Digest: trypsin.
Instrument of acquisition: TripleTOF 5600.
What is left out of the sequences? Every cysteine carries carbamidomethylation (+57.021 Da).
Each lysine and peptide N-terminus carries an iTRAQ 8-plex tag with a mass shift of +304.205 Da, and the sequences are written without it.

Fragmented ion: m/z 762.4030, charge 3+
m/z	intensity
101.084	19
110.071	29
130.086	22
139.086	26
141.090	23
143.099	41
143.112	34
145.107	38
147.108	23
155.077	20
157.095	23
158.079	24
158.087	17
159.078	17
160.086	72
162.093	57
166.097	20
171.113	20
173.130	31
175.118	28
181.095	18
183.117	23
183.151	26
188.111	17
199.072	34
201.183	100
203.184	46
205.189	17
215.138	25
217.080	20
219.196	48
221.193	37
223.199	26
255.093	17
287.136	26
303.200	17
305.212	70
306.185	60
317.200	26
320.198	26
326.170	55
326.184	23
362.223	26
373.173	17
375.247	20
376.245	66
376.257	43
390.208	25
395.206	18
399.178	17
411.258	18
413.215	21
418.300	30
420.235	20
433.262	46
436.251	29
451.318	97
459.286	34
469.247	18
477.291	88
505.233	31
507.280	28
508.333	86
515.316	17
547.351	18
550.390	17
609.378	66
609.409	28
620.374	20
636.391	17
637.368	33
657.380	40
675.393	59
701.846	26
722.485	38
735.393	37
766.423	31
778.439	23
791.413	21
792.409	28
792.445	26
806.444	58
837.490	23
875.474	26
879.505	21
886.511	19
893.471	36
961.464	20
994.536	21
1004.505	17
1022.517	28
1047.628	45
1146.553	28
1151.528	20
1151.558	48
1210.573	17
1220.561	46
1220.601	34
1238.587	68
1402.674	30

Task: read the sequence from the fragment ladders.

For precursor m/z 762.4030 and charge 3+: neutral mass 2284.187 Da.

y ladder as read from the C-terminus, with water plus a proton (19.018) as the base:
y1 451.318: +432.300 = K(+304.21)
y2 508.333: +57.015 = G
y3 609.378: +101.045 = T
y5 837.490: +228.112 = perhaps D + L/I, or E + V, or M + P (order unknown)
y7 1047.628: +210.138 = perhaps L/I + P (order unknown)
From the end of the y ladder to the whole peptide (MH+): 1237.57 = an unassigned stretch

b series from the N-terminal end, starting value H+ (1.007):
b1 376.245: +375.238 = A with the terminal +304.21
b2 477.291: +101.046 = T
b4 675.393: +198.102 = perhaps P + T (order unknown)
b5 806.444: +131.051 = M
b6 893.471: +87.027 = S
b7 1022.517: +129.046 = E
b8 1151.558: +129.041 = E
b9 1238.587: +87.029 = S

Sequence with mass gaps: AT[198.102 Da]MSEES[210.138 Da][228.112 Da]TGK.

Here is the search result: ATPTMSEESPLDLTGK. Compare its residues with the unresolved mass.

198.102: PT, 198.100 by calculation
210.138: PL, 210.137 by calculation
228.112: DL, 228.111 by calculation
Total: 2284.208 Da calculated, 2284.187 Da from the precursor.

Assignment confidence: 99%
Labelled peaks:
y1 +K	451.32
y2 +G	508.33
y3 +T	609.38
y4 +L	722.49
y5 +D	837.49
y7 +PL	1047.63
b1 +A	376.25
b2 +T	477.29
b4 +PT	675.39
b5 +M	806.44
b6 +S	893.47
b7 +E	1022.52
b8 +E	1151.56
b9 +S	1238.59
y7-H2O++	515.32
b2-H2O	459.29
b4-H2O	657.38
b6-H2O	875.47
b7-H2O	1004.51
b9-H2O	1220.56
a5	778.44
internal-PLD	326.17
intact tag	305.21